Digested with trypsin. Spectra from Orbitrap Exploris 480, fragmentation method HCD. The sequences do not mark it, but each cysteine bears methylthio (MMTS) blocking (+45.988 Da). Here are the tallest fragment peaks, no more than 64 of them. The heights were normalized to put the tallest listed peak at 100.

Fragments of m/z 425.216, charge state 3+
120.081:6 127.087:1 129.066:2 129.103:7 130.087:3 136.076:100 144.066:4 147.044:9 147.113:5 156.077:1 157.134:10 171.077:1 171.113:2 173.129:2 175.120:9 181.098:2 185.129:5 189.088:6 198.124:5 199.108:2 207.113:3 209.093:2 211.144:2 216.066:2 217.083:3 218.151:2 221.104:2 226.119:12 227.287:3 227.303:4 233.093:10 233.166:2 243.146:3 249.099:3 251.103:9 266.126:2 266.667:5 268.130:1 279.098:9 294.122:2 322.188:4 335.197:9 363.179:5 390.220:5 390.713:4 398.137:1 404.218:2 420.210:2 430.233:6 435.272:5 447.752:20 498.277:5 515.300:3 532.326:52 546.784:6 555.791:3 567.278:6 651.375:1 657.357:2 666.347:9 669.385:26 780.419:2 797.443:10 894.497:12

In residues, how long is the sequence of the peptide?
It contains 10 residues.

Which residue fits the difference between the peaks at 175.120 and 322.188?
Here the gap is 147.068, a match for phenylalanine (F) with its residue mass of 147.068.

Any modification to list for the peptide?
Negative.

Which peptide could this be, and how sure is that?
1) YDTPQHPLFR (99%)

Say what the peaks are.
imm. F 120.081, imm. Y 136.076, internal TP-CO 171.113, y_1 175.120, internal TP-H2O 181.098, internal DT-CO 189.088, internal PQ-CO 198.124, internal TP 199.108, internal PL 211.144, internal DT 217.083, internal PQ 226.119, a_2 251.103, internal QH 266.126, y_4++ 266.667, b_2 279.098, y_2 322.188, y_5++ 335.197, internal PQH 363.179, y_6-NH3++ 390.713, y_3 435.272, y_7++ 447.752, y_8++ 498.277, y_4-NH3 515.300, y_4 532.326, y_9-H2O++ 546.784, y_9++ 555.791, y_5 669.385, y_6-NH3 780.419, y_6 797.443, y_7 894.497

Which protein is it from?
Phospholipase D beta 1 (PLDBETA1, P93733), residues 631 to 640 (other genes whose proteins hold it: 5).

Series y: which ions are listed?
y1, y2, y3, y4, y5, y6, y7, y8 and y9.

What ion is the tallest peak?
The signal at m/z 136.076 is annotated imm. Y: the immonium ion of tyrosine.